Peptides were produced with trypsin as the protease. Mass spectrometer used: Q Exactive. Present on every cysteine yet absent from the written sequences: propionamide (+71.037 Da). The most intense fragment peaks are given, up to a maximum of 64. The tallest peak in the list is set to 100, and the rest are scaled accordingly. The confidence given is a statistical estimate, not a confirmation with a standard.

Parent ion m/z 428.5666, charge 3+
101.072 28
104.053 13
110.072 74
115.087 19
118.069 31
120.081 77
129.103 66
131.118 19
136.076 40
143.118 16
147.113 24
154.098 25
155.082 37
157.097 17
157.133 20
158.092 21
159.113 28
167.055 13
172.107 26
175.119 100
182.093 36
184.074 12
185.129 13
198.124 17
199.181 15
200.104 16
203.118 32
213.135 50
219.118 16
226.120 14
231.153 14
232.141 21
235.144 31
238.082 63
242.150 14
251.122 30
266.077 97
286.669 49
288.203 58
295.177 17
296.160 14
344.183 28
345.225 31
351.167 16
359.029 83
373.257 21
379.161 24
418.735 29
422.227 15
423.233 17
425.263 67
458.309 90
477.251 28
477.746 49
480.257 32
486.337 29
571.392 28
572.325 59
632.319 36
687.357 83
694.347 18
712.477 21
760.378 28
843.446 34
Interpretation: QALQGVDFHLR
Probability correct: 99%
Modified residues: none
Explained intensity: 51%
Assigned peaks:
175.119,y1
288.203,y2
425.263,y3
213.135,y3²⁺
572.325,y4
286.669,y4²⁺
687.357,y5
344.183,y5²⁺
843.446,y7
422.227,y7²⁺
200.104,b2
158.092,y1-NH3
477.251,y8-H2O²⁺
477.746,y8-NH3²⁺
182.093,b2-H2O
295.177,b3-H2O
296.160,b3-NH3
423.233,b4-H2O
480.257,b5-H2O
694.347,b7-H2O
101.072,a1
172.107,a2
129.103,internal GV-CO
157.097,internal GV
157.133,internal AL-CO
185.129,internal AL
242.150,internal LQ
110.072,imm. H
120.081,imm. F